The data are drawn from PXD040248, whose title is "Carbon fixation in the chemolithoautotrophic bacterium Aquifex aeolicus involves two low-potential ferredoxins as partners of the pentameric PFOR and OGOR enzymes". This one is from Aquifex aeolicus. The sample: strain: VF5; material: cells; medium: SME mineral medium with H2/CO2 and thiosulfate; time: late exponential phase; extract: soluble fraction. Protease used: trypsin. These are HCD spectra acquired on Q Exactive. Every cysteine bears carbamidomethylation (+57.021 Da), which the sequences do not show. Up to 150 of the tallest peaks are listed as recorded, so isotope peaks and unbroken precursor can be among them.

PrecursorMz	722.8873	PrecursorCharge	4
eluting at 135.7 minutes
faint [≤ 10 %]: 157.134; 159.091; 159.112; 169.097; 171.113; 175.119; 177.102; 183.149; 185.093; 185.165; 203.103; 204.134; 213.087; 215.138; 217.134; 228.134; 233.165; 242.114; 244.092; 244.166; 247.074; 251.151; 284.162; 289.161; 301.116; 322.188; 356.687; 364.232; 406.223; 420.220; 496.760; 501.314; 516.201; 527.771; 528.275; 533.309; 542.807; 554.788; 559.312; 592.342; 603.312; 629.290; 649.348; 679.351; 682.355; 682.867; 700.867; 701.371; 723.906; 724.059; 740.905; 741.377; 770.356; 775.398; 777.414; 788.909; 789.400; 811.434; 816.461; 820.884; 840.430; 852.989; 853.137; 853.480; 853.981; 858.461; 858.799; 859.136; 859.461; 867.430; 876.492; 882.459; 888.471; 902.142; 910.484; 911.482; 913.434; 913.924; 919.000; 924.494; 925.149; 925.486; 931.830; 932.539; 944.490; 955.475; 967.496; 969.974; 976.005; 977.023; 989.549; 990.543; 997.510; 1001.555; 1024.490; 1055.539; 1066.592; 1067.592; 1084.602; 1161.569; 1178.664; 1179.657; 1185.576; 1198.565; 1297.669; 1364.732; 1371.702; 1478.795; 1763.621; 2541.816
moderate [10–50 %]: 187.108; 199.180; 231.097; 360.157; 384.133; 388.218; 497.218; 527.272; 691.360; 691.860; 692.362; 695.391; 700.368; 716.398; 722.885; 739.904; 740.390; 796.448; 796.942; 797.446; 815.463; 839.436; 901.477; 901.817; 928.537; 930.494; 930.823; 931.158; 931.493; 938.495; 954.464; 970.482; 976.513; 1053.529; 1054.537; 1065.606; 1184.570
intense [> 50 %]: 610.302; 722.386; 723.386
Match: VSEGRPNVVDMIINGEIHLVINTPSGK
Reliability: confident
Other candidates: none close
Modifications: none; Calculated monoisotopic mass: 2887.5226 Da; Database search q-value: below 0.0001; Protein: Carbamoyl phosphate synthase large chain, C-terminal section (carB2, O67233); Residues: 453-479; Species: Aquifex aeolicus; Observed mass: 2887.520 Da
Identified fragments: p++++ at 722.89, y15++ at 796.45, y26+++ iso1 at 930.82, b8+ at 839.44, b10+ at 1053.53, y26+++ iso2 at 931.16, y4+ at 388.22, y26+++ at 930.49, y14++ at 739.90, b10++ at 527.27, y10+ at 1065.61, y7+ at 716.40, b11+ at 1184.57, y8+ at 815.46, y25+++ iso1 at 901.82, int(DMI) at 360.16, b10+ iso1 at 1054.54, y26+++ iso3 at 931.49, b2+ at 187.11, y18++ iso1 at 976.51, y25+++ at 901.48, b9+ at 938.50, y9+ at 928.54, b8++ at 420.22, y16++ at 852.99, a2+ at 159.11, y24+++ iso1 at 858.80, y6+ at 603.31, y18++ at 976.01, b10++ iso1 at 527.77, int(IHL) at 364.23, y13+ at 1364.73, y2+ at 204.13, y20-NH3++ at 1066.59, y24+++ iso2 at 859.14, y24+++ at 858.46, int(DM) at 247.07, b11+ iso1 at 1185.58, y13++ at 682.87, b12+ at 1297.67, y8+ iso1 at 816.46, y10++ at 533.31, y18-NH3++ at 967.50, y14+ at 1478.80, b10+ iso2 at 1055.54, b2-H2O+ at 169.10, int(IN) at 228.13, b10++ iso2 at 528.28, int(IH) at 251.15, int(NGE) at 301.12, int(PS) at 185.09, b26++ at 1371.70, int(PSG) at 242.11